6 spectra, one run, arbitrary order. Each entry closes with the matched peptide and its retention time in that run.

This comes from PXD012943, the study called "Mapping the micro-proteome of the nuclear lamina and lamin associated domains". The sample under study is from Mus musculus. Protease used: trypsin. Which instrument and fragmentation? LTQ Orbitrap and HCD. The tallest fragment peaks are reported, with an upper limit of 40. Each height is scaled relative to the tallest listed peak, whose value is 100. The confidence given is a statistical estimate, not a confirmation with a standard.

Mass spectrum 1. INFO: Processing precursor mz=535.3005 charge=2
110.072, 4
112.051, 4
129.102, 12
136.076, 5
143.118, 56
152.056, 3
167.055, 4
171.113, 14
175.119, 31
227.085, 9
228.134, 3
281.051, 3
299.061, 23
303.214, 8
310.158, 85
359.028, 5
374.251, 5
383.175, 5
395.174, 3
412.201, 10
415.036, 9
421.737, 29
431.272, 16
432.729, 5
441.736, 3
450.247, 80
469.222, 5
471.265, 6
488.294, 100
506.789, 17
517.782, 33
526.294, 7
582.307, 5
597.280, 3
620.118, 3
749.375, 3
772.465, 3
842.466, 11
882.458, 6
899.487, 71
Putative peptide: GLGK[Biotin]GGAKR (confidence 90%)
Peak annotations: a2 at 143.118, b2 at 171.113, y1 at 175.119, b3 at 228.134, y2 at 303.214, y3 at 374.251, internal GK[Biotin] at 412.201, y6²⁺ at 421.737, y4 at 431.272, y7-NH3²⁺ at 441.736, y7²⁺ at 450.247, internal GK[Biotin]G at 469.222, y5-NH3 at 471.265, y5 at 488.294, y8²⁺ at 506.789, precursor-H2O²⁺ at 526.294, b4 at 582.307, b7-H2O at 749.375, y6 at 842.466, y7-NH3 at 882.458, y7 at 899.487
Eluted at 40.1 min

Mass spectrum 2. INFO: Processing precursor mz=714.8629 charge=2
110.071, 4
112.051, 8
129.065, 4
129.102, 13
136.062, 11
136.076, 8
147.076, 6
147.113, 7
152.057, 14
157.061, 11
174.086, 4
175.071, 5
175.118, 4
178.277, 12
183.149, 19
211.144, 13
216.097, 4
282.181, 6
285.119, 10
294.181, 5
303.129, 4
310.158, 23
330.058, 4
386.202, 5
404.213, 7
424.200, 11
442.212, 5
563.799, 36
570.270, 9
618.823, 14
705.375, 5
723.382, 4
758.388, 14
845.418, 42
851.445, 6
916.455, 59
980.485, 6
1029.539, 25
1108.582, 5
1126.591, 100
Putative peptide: SSQPLASK[Biotin]QEK (confidence 90%)
Peak annotations: y1-H2O at 129.102, a2 at 147.076, y1 at 147.113, b2-H2O at 157.061, b2 at 175.071, internal PL-CO at 183.149, internal PL at 211.144, internal SQ at 216.097, internal PLA at 282.181, b3-H2O at 285.119, b3 at 303.129, y3-H2O at 386.202, y3 at 404.213, internal SK[Biotin]-H2O at 424.200, internal SK[Biotin] at 442.212, y8²⁺ at 563.799, internal SK[Biotin]Q at 570.270, y9-H2O²⁺ at 618.823, internal PLASK[Biotin] at 723.382, y4 at 758.388, y5 at 845.418, internal PLASK[Biotin]Q at 851.445, y6 at 916.455, y7 at 1029.539, y8-H2O at 1108.582, y8 at 1126.591
Eluted at 52.9 min

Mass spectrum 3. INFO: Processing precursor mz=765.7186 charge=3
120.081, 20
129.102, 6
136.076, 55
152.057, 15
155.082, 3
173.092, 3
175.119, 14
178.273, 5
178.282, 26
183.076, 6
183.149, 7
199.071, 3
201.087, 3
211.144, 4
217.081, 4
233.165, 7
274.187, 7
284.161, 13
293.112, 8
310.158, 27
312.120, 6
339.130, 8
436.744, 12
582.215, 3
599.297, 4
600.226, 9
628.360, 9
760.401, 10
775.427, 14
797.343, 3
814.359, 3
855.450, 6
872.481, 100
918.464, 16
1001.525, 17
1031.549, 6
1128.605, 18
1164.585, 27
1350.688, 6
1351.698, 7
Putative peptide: EAESNSITLSVYEPFK[Biotin]VR (confidence 90%)
Peak annotations: Imm-F at 120.081, Imm-Y at 136.076, a2 at 173.092, y1 at 175.119, b2-H2O at 183.076, internal ES-H2O at 199.071, b2 at 201.087, internal ES at 217.081, y2 at 274.187, internal YE at 293.112, b3-H2O at 312.120, y5²⁺ at 436.744, internal PFK[Biotin] at 599.297, b6-H2O at 600.226, y3 at 628.360, y4 at 775.427, b8-H2O at 814.359, y5-NH3 at 855.450, y5 at 872.481, y6 at 1001.525, y7 at 1164.585, y9 at 1350.688, y9 M+1 at 1351.698
Eluted at 100.6 min

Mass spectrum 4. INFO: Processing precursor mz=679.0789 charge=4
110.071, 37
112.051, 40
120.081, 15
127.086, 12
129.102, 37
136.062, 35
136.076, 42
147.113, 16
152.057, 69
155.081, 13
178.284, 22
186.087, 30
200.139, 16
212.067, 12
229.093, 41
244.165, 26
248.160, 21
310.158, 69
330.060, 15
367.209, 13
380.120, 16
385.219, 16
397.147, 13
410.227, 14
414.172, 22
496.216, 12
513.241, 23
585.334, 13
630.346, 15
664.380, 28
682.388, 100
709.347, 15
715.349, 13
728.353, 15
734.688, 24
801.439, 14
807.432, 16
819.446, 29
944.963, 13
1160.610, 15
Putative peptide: ANNNVGPGTC[Carbamidomethyl]DK[Biotin]VNNIHPTVHTK (confidence 90%)
Peak annotations: Imm-H at 110.071, internal GP-CO at 127.086, y1-H2O at 129.102, y1 at 147.113, internal GP at 155.081, b2 at 186.087, internal NN at 229.093, y2 at 248.160, y3-H2O at 367.209, y3 at 385.219, b4-NH3 at 397.147, y7²⁺ at 410.227, b4 at 414.172, b5-NH3 at 496.216, b5 at 513.241, y5 at 585.334, y11²⁺ at 630.346, y6-H2O at 664.380, y6 at 682.388, y17³⁺ at 715.349, y7-H2O at 801.439, y12²⁺ at 807.432, y7 at 819.446, y14²⁺ at 944.963, y10 at 1160.610
Eluted at 55.2 min

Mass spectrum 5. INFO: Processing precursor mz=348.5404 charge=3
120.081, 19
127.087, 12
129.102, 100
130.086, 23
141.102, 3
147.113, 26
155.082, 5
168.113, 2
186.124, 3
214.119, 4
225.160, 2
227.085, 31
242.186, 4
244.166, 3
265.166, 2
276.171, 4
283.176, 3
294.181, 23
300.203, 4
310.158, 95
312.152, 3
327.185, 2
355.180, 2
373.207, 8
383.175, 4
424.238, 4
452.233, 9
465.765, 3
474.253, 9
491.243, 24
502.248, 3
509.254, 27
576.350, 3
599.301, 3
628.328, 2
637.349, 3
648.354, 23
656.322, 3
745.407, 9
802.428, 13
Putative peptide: LKGPK[Biotin]FK (confidence 90%)
Peak annotations: Imm-F at 120.081, y1-H2O at 129.102, y1-NH3 at 130.086, b3-H2O²⁺ at 141.102, y1 at 147.113, b2-NH3 at 225.160, b2 at 242.186, y2-H2O at 276.171, internal KGP at 283.176, y2 at 294.181, y4²⁺ at 373.207, y6²⁺ at 465.765, internal GPK[Biotin] at 509.254, internal PK[Biotin]F at 599.301, internal KGPK[Biotin] at 637.349, y3 at 648.354, internal GPK[Biotin]F at 656.322, y4 at 745.407, y5 at 802.428
Eluted at 51.4 min

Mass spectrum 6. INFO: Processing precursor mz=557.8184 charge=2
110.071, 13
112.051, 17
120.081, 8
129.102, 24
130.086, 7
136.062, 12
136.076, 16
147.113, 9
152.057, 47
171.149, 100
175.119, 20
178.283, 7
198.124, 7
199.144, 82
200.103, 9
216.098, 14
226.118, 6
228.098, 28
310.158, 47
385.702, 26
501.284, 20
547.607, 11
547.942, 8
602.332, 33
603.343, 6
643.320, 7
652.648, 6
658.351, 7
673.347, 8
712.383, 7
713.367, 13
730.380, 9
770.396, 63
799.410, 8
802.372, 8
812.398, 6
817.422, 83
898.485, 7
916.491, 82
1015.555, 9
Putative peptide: VVVSQTK[Biotin]K (confidence 90%)
Peak annotations: y1-H2O at 129.102, y1-NH3 at 130.086, y1 at 147.113, a2 at 171.149, b2 at 199.144, internal SQ at 216.098, y2 at 501.284, y3 at 602.332, y4-H2O at 712.383, y4-NH3 at 713.367, y5-H2O at 799.410, y5 at 817.422, y6-H2O at 898.485, y6 at 916.491, y7 at 1015.555
Eluted at 48.6 min